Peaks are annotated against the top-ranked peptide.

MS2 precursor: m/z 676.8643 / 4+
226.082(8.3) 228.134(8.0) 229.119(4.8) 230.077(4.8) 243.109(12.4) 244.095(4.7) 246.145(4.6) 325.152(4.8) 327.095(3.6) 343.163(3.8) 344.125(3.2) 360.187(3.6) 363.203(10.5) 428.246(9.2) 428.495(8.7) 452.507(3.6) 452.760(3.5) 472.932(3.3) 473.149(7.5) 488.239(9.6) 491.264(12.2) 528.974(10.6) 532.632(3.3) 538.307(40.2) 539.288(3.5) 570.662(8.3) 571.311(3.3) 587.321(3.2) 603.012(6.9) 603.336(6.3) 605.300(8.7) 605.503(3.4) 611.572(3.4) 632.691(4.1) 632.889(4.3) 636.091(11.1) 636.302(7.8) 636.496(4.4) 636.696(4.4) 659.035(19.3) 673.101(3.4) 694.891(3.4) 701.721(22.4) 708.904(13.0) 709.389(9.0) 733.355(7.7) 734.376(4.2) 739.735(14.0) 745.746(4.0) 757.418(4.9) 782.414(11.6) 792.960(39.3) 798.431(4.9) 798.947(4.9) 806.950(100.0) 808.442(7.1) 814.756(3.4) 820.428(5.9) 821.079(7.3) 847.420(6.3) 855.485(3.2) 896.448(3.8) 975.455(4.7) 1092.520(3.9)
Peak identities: y2 = 246.145; y3 = 360.187; y4 = 488.239; b11++ = 708.904; b11+++ = 472.932; b12++ = 757.418; b13++ = 806.950; b13+++ = 538.307; b14++ = 855.485; b14+++ = 570.662; b15+++ = 603.012; b17+++ = 659.035; b18+++ = 701.721; b19+++ = 739.735; b20+++ = 782.414; b21+++ = 820.428; y2-H2O = 228.134; y2-NH3 = 229.119; y3-NH3 = 343.163; b13-NH3++ = 798.431; internal-QN = 243.109; internal-PPPA = 363.203; internal-PPPAQ = 491.264; internal-PPPAQN = 605.300
Proposed peptide: REKPRVQEKQHPVPPPAQNQNQV [fairly high, 90%]
Molecular formula: C116H190N40O35 | Theoretical neutral mass: 2703.4317 Da | Mass error: -1.3 ppm | Bond coverage: 10 of 22 | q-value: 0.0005 | Protein match: Zyxin (ZYX, Q15942) | Protein positions: 320-342 | Neutral mass: 2703.428 Da | Stretches of unproven order: R1-H11, P16-A17, Q22-V23

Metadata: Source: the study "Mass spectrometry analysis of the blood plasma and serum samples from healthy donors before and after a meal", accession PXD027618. This sample is of Homo sapiens origin. The sample: material: blood serum; clinical group: healthy; extract: endogenous peptides (below 10 kDa ultrafiltrate, C18 desalted). Digestion enzyme: none used. Instrument used: Q Exactive HF.